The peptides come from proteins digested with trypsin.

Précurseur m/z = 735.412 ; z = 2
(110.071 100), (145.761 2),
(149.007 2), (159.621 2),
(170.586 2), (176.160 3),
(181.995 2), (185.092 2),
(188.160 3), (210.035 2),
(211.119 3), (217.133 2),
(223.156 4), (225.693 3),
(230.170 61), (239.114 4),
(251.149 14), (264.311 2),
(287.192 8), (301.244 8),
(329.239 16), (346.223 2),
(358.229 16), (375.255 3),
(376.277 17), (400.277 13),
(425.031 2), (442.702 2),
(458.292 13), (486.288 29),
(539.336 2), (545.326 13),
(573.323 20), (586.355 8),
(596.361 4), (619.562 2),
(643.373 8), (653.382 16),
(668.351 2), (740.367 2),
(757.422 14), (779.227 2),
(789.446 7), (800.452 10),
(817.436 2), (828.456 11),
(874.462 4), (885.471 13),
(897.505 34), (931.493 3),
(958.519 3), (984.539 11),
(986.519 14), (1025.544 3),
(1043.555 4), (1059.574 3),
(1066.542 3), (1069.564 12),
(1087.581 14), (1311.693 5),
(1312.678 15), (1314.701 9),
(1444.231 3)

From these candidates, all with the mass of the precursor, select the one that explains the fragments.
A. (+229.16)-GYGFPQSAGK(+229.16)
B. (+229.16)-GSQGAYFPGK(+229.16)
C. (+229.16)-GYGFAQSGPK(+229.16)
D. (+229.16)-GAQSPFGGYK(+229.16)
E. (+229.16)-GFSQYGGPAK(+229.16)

The answer is (+229.16)-GAQSPFGGYK(+229.16), option D.

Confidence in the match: almost certain
Marked peaks: cleaved tag = 230.170 | b1 = 287.192 | b2 = 358.229 | y1 = 376.277 | a3 = 458.292 | b3 = 486.288 | y2 = 539.336 | a4 = 545.326 | b4 = 573.323 | y3 = 596.361 | y4 = 653.382 | a6 = 789.446 | y5 = 800.452 | b6 = 817.436 | b7 = 874.462 | y6 = 897.505 | b8 = 931.493 | y7 = 984.539